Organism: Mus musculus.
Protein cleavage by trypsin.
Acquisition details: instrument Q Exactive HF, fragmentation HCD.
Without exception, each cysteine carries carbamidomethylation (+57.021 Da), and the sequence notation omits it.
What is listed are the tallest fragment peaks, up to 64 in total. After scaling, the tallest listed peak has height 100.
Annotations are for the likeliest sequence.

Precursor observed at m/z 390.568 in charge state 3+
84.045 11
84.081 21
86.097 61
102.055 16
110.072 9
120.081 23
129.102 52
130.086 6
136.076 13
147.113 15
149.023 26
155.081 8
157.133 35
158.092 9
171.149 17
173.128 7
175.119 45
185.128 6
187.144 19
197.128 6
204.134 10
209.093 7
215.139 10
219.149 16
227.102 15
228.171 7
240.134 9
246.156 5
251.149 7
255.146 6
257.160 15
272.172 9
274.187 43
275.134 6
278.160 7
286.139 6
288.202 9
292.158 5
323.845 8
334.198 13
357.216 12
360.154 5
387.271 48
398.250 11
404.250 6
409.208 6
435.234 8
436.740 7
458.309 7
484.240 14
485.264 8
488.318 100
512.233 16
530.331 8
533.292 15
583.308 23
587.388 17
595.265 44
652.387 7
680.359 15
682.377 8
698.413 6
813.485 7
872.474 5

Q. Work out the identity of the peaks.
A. y_1 +R = 175.119, y_2 +V = 274.187, y_3 +I = 387.271, y_4 +T = 488.318, y_5 +V = 587.388, y_7 +PE = 813.485, b_2 +VK = 228.171, b_3 +E = 357.216, b_5 +PE = 583.308, b_5++ = 292.158, b_6 +V = 682.377, y_1-NH3 = 158.092, y_2-NH3 = 257.160, y_6-H2O = 698.413, int. KEPE = 484.240, imm(E-H2O) = 84.045, imm(K-NH3) = 84.081, imm(L/I) = 86.097, imm(E) = 102.055

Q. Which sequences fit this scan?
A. VKEPEVTIVR (very high, 98%)

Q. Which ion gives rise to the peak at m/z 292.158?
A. The m/z 292.158 peak is b_5++, meaning the first 5 residues (VKEPE), charge 2+.